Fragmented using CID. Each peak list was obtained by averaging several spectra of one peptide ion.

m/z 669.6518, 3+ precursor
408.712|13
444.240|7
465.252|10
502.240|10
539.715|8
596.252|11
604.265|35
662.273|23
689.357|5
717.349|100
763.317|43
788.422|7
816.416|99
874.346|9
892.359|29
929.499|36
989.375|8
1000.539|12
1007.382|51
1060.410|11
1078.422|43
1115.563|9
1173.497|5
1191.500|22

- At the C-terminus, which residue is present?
  Lysine (K).

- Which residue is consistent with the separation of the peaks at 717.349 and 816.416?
  Subtraction gives 99.067, which matches the residue mass of valine (V) (99.068).

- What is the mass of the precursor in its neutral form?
  By the relation M = (m/z − 1.00728) × 3, M is 2005.934 Da.

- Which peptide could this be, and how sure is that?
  {"KDTVC(cam)IVLADETC(cam)EEPK": "very strong, 99%"}

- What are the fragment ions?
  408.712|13 b(7)++
444.240|7 b(4)
465.252|10 b(8)++
502.240|10 y(4)
539.715|8 y(9)++
596.252|11 y(10)++
604.265|35 b(5)
662.273|23 y(5)
689.357|5 a(6)
717.349|100 b(6)
763.317|43 y(6)
788.422|7 a(7)
816.416|99 b(7)
874.346|9 y(7)-H2O
892.359|29 y(7)
929.499|36 b(8)
989.375|8 y(8)-H2O
1000.539|12 b(9)
1007.382|51 y(8)
1060.410|11 y(9)-H2O
1078.422|43 y(9)
1115.563|9 b(10)
1173.497|5 y(10)-H2O
1191.500|22 y(10)

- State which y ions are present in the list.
  y4, y5, y6, y7, y8, y9 and y10.

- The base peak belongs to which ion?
  m/z 717.349 corresponds to b(6), i.e. the first 6 residues (KDTVCI), charge 1+.